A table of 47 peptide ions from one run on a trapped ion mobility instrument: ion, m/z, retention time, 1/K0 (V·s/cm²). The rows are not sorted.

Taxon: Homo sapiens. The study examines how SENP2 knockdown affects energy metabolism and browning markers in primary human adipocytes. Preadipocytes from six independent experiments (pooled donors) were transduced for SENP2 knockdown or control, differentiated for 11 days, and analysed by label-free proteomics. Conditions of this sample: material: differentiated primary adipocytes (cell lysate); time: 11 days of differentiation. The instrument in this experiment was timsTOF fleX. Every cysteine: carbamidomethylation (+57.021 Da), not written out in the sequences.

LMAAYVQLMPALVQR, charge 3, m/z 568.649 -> 1/K0 0.835, RT 67.7 min
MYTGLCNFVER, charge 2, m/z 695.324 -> 1/K0 0.955, RT 41.4 min
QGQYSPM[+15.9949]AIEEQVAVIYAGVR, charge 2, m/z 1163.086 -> 1/K0 1.221, RT 75.9 min
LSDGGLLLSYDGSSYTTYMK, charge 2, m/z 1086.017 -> 1/K0 1.184, RT 56.5 min
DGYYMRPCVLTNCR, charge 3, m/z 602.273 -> 1/K0 0.804, RT 28.6 min
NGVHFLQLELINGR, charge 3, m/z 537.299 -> 1/K0 0.804, RT 52.2 min
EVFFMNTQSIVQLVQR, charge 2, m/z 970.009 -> 1/K0 1.127, RT 77.6 min
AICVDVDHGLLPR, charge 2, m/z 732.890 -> 1/K0 1.047, RT 35.6 min
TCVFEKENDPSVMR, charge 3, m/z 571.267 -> 1/K0 0.812, RT 17.3 min
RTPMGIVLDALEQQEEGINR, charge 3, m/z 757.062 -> 1/K0 0.898, RT 75.1 min
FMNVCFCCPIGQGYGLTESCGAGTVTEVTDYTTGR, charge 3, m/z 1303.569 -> 1/K0 1.125, RT 67.3 min
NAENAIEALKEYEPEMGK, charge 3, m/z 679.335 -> 1/K0 0.927, RT 49.1 min
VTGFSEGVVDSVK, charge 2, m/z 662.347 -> 1/K0 0.937, RT 28.6 min
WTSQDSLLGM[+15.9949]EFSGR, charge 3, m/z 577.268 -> 1/K0 0.831, RT 46.1 min
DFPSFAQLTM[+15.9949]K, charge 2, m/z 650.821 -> 1/K0 0.910, RT 51.8 min
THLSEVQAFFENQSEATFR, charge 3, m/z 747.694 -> 1/K0 0.884, RT 56.0 min
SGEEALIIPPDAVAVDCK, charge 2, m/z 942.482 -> 1/K0 1.097, RT 44.8 min
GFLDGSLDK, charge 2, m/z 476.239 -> 1/K0 0.790, RT 32.5 min
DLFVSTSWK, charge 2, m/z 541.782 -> 1/K0 0.833, RT 44.8 min
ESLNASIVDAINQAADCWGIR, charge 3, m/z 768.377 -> 1/K0 0.958, RT 80.1 min
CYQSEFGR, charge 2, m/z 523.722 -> 1/K0 0.830, RT 8.6 min
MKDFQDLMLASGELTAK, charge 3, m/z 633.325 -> 1/K0 0.870, RT 54.2 min
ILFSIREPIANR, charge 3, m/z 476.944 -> 1/K0 0.758, RT 38.7 min
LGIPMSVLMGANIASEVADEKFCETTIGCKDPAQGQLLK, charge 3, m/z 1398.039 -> 1/K0 1.359, RT 78.9 min
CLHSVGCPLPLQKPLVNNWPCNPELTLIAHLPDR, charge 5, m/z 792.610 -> 1/K0 1.004, RT 65.6 min
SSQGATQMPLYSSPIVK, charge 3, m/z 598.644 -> 1/K0 0.851, RT 35.1 min
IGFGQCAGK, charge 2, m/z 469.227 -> 1/K0 0.788, RT 8.6 min
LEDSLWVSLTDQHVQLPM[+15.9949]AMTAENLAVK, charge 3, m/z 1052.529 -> 1/K0 1.065, RT 73.2 min
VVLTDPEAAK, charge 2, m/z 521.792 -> 1/K0 0.854, RT 11.6 min
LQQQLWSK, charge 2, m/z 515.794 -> 1/K0 0.844, RT 18.6 min
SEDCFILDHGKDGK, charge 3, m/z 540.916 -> 1/K0 0.795, RT 14.2 min
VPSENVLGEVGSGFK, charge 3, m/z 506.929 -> 1/K0 0.770, RT 43.4 min
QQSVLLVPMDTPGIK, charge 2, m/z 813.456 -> 1/K0 1.007, RT 48.8 min
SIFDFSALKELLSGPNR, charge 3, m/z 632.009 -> 1/K0 0.856, RT 79.9 min
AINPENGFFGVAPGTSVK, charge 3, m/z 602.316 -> 1/K0 0.882, RT 47.0 min
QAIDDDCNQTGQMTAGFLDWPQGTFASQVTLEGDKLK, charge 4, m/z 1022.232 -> 1/K0 1.159, RT 72.6 min
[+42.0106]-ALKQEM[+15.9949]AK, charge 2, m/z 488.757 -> 1/K0 0.816, RT 5.0 min
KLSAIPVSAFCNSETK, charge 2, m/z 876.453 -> 1/K0 1.063, RT 30.5 min
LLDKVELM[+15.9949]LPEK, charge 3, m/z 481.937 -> 1/K0 0.809, RT 36.5 min
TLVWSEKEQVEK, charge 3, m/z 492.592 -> 1/K0 0.741, RT 17.9 min
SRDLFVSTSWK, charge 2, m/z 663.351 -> 1/K0 0.933, RT 31.9 min
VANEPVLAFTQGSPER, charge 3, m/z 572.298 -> 1/K0 0.864, RT 37.7 min
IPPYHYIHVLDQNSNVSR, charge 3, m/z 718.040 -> 1/K0 0.881, RT 30.1 min
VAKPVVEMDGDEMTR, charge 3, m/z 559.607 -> 1/K0 0.805, RT 17.7 min
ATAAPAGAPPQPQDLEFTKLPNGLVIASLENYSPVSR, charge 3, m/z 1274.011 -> 1/K0 1.140, RT 73.7 min
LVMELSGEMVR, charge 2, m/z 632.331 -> 1/K0 0.893, RT 40.0 min
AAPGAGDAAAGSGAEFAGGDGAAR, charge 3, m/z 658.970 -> 1/K0 0.910, RT 13.8 min